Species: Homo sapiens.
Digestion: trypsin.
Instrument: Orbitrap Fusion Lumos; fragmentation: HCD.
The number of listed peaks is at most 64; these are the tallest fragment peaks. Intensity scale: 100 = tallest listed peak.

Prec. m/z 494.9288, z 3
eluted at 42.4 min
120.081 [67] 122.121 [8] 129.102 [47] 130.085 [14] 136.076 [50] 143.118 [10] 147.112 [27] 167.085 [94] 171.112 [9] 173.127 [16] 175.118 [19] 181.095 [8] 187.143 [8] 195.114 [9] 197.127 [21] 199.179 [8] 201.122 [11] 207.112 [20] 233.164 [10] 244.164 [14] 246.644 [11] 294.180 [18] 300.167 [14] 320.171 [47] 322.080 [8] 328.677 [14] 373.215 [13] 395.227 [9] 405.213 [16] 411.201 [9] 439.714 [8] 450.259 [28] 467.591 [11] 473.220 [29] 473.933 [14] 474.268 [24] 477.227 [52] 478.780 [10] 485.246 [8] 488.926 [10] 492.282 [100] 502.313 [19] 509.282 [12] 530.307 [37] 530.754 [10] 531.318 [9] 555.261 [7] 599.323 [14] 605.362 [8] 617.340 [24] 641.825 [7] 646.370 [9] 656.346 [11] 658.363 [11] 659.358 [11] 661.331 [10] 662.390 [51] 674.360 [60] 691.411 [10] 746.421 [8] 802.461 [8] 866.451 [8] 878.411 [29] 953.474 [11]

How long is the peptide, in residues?
13 amino acid residues.

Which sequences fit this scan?
RYPLSGM[Oxidation]GLPTFK
ID confidence: 0.99

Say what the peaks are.
147.112 [y1] | 294.180 [y2] | 395.227 [y3] | 492.282 [y4] | 246.644 [y4^2] | 605.362 [y5] | 662.390 [y6] | 405.213 [y7^2] | 953.474 [y9] | 320.171 [b2] | 530.307 [b4] | 617.340 [b5] | 674.360 [b6] | 411.201 [b7^2] | 878.411 [b8] | 439.714 [b8^2] | 129.102 [y1-H2O] | 130.085 [y1-NH3] | 474.268 [y4-H2O] | 373.215 [y7-CH4SO^2] | 599.323 [b5-H2O] | 300.167 [b5-H2O^2] | 656.346 [b6-H2O] | 328.677 [b6-H2O^2] | 502.313 [a4] | 646.370 [a6] | 488.926 [precursor-H2O^3] | 143.118 [internal GL-CO] | 171.112 [internal GL] | 173.127 [internal LS-CO] | 201.122 [internal LS] | 120.081 [imm F] | 136.076 [imm Y]

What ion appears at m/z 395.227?
Ion: y3. m/z: 395.227. Corresponds to the last 3 residues (TFK), charge 1+.